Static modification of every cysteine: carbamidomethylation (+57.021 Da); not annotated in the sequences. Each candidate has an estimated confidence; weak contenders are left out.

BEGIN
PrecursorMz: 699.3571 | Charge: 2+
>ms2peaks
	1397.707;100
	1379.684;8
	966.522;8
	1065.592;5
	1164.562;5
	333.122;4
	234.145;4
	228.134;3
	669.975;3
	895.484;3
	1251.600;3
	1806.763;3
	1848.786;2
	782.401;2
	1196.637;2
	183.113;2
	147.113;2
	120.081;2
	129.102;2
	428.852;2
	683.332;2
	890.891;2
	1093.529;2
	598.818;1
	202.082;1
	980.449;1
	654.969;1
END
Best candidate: NSMVALVENLASK with a sodium ion in place of a proton (+21.982 Da); the site is not settled (prob. 90%)
Organism: Homo sapiens
Annotation:
ion	m/z
precursor+	1397.707
y_9+	966.522
y_10+	1065.592
b_11+	1164.562
b_3+	333.122
y_2+	234.145
y_8+	895.484
b_12+	1251.600
y_7+	782.401
y_11+	1196.637
y_1+	147.113
y_1-H2O+	129.102
y_6+	683.332
b_10+	1093.529
y_11++	598.818
b_2+	202.082
b_9+	980.449

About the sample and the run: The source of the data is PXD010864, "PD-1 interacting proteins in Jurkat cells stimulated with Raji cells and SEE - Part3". Origin (species): Homo sapiens. The peptides result from digestion with trypsin. MS instrument: Orbitrap Fusion Lumos. Multiply charged fragments may be listed at their singly charged m/z, since the data were charge-deconvoluted.